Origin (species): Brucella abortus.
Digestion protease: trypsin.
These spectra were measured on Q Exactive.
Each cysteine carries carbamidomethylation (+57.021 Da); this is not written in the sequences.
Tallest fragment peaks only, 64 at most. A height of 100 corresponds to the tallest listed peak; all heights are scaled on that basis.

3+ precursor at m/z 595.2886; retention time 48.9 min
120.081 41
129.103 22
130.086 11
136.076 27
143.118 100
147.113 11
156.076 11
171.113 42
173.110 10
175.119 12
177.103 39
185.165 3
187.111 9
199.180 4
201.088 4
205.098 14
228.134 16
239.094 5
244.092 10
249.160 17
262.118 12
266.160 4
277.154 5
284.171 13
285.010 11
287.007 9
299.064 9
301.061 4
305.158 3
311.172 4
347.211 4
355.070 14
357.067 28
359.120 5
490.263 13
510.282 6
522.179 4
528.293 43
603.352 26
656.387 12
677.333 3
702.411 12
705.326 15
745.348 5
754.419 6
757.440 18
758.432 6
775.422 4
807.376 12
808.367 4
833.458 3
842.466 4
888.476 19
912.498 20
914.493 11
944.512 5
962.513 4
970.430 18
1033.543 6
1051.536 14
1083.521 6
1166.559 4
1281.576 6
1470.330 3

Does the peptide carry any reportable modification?
No, none to report.

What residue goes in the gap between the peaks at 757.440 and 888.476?
A difference of 131.036 is observed; it matches methionine (M), residue mass 131.040.

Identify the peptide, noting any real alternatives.
GLGFGADDYMTKPFHK, firm, 99%

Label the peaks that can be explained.
ion	m/z
imm(F)	120.081
y1-18	129.103
y1-17	130.086
imm(Y)	136.076
a2	143.118
y1	147.113
b2	171.113
internal-GF-28	177.103
internal-GF	205.098
b3	228.134
internal-GAD	244.092
internal-GFG	262.118
y2-18	266.160
y2	284.171
internal-GADD	359.120
y4-18	510.282
y4	528.293
y5	656.387
y12(2+)	705.326
y6	757.440
y14(2+)	807.376
y7	888.476
y8	1051.536
y9	1166.559

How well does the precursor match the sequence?
The m/z should be 595.2873 in theory, so the error is +2.3 ppm.